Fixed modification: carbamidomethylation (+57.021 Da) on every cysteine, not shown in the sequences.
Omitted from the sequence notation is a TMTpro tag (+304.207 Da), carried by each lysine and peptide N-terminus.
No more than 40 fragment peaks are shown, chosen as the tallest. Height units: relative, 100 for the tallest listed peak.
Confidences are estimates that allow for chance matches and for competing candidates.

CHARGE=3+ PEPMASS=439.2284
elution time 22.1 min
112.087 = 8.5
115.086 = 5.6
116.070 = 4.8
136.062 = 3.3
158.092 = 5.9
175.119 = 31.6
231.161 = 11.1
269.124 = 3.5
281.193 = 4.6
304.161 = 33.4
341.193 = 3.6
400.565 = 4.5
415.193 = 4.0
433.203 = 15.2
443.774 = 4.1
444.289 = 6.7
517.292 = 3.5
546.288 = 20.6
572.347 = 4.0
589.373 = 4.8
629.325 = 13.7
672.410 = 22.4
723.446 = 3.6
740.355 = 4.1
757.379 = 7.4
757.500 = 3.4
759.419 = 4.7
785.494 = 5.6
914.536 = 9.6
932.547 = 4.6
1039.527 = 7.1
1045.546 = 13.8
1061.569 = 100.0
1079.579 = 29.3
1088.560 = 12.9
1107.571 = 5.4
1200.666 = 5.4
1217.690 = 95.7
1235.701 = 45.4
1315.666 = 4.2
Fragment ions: 175.119 y1+ +R, 304.161 y2+ +E, 433.203 y3+ +E, 546.288 y4+ +I, 231.161 b1++ +R, 589.373 b2+ +Q, 158.092 y1-NH3+, 415.193 y3-H2O+, 629.325 y5-H3PO4+, 757.379 y6-H3PO4+, 572.347 b2-NH3+, 672.410 b3-H3PO4+, 785.494 b4-H3PO4+, 914.536 b5-H3PO4+, 1315.666 prec+, 112.087 immonium R-NH3
Matches:
* RQT[+79.9663]IEER - confident, 99%
PTMs: phosphorylation on T3
Monoisotopic mass: 1314.6618 Da
Precursor error: +1.2 ppm
Share of listed intensity explained: 35%
Bond coverage: 6 of 6
Source protein: Eukaryotic translation initiation factor 3 subunit A (Eif3a, Q1JU68)
Residues: 572-578
Order taken from the database: none

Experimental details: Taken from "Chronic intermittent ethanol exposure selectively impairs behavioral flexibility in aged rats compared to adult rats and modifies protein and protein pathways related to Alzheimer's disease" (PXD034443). The sample comes from Rattus norvegicus. Sample details: material: hippocampus; time: young adult (8 weeks old at start); extract: phosphopeptide enrichment; tmt mix: ethanol gavage and water gavage rats; fraction: 3. Proteolysis: trypsin. Acquisition was done on Q Exactive HF.